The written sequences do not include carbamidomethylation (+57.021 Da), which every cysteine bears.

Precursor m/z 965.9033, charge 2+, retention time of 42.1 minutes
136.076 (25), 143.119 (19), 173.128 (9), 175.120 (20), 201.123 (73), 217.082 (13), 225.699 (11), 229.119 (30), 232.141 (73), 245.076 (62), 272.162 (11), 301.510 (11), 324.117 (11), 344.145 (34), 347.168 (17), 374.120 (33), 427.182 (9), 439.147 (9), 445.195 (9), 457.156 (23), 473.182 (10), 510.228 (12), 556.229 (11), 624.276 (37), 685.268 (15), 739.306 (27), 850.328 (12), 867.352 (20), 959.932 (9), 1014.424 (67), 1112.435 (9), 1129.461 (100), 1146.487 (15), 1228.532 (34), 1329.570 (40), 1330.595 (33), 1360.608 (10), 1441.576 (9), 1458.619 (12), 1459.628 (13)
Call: DIDEETVDFQDNYDGR
Assignment confidence: 0.99
Mods: none
Molecular formula: C80H115N21O35
Calculated monoisotopic mass: 1929.7864 Da
Precursor error: +2.9 ppm
Intensity explained: 82%
Cleavages seen: 14 of 15
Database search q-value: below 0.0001
Source protein: DNA gyrase subunit A (gyrA, A0ABY6I8N7)
Position in protein: 152-167
Measured neutral mass: 1929.792 Da
Stretches of unproven order: D1-I2
Annotation: 136.076 immonium Y; 175.120 y1; 201.123 a2; 217.082 internal DE-28; 229.119 b2; 232.141 y2; 245.076 internal DE; 344.145 b3; 347.168 y3; 374.120 internal DEE; 445.195 a4; 473.182 b4; 510.228 y4; 556.229 y9-18^2; 624.276 y5; 685.268 b6-18; 739.306 y6; 850.328 y7-17; 867.352 y7; 1014.424 y8; 1112.435 y9-17; 1129.461 y9; 1228.532 y10; 1329.570 y11; 1441.576 y12-17; 1458.619 y12; 1459.628 y12+i

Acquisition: Sample: Streptomyces peucetius subsp. caesius. The protease here was trypsin. The instrument in this experiment was Q Exactive HF; ions were fragmented by HCD.